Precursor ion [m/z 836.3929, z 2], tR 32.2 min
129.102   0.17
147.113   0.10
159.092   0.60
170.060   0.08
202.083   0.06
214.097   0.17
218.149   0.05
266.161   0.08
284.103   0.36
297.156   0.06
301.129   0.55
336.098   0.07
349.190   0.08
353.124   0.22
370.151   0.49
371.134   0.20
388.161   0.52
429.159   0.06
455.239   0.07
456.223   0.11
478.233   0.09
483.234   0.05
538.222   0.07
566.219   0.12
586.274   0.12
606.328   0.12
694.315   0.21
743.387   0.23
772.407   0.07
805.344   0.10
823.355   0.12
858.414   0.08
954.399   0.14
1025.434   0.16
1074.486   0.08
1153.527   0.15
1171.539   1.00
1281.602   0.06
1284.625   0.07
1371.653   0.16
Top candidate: WNSLPSEN(deam)HKEMAK
Certainty: firm, 99%
Intensity explained: 80%
Cleavages seen: 11 of 13
Precursor neutral mass: 1670.771 Da
Stretches of unproven order: W1-N2, S6-E7
Peaks accounted for: y1-H2O (129.102), y1 (147.113), immonium W (159.092), internal NS (202.083), y2 (218.149), internal HK (266.161), b2-NH3 (284.103), b2 (301.129), y3 (349.190), b3-H2O (370.151), b3-NH3 (371.134), b3 (388.161), internal PSEN(deam) (429.159), y4 (478.233), b4-H2O (483.234), internal PSEN(deam)H (566.219), y10²⁺ (586.274), y5 (606.328), internal PSEN(deam)HK (694.315), y6 (743.387), y7 (858.414), y9 (1074.486), y10-H2O (1153.527), y10 (1171.539), y11 (1284.625), y12 (1371.653)

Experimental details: The biological source of the sample is Homo sapiens. Conditions of this sample: clinical group: histologically normal; time: adult; material: testis; extract: basic reversed-phase peptide fractionation; method: basic reversed-phase fractionation, LTQ Orbitrap Elite; fraction: 02. The enzyme used for digestion was trypsin. Fragmentation was done with HCD.